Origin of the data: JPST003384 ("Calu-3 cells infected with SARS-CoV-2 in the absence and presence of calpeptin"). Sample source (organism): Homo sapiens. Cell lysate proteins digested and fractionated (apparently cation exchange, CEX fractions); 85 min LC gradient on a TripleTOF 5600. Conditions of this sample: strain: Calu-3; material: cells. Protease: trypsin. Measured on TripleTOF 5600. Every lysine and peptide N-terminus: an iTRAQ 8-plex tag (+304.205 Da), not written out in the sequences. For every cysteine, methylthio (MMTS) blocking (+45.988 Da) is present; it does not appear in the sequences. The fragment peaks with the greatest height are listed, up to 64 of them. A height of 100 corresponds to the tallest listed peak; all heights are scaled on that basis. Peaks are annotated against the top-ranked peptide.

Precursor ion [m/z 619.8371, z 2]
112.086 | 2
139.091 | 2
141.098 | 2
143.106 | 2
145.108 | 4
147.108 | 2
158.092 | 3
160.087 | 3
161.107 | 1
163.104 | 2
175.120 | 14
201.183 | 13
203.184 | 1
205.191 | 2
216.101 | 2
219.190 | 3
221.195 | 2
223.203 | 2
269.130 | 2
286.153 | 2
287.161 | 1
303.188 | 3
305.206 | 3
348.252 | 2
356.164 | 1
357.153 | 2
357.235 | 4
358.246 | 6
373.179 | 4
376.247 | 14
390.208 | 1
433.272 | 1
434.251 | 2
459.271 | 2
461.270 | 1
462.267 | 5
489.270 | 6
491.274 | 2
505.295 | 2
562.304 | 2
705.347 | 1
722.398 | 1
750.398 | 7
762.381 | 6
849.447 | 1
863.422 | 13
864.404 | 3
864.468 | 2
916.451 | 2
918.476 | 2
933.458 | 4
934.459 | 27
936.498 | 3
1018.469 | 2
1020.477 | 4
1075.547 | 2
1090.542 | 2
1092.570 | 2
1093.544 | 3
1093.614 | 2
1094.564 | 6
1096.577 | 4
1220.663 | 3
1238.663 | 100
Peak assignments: 112.086 Imm-R-NH3, 158.092 y1-NH3, 175.120 y1, 286.153 y2-NH3, 348.252 a1, 373.179 y3-NH3, 376.247 b1, 390.208 y3, 489.270 y4, 705.347 y6, 722.398 a5, 750.398 b5, 762.381 y7, 849.447 b6, 863.422 y8, 918.476 b7-H2O, 936.498 b7, 1238.663 precursor
Best match: ATGSEVSQR
Match confidence: high
PTMs: only the fixed ones
Chemical formula: C43[13C]7H87N16[15N]O19
Mass error: +2.2 ppm
Cleavages seen: 7 of 8
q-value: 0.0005
Protein: Desmoplakin (DSP, P15924)
Residues: 1435-1443
Residues whose order the peaks leave open: S4-E5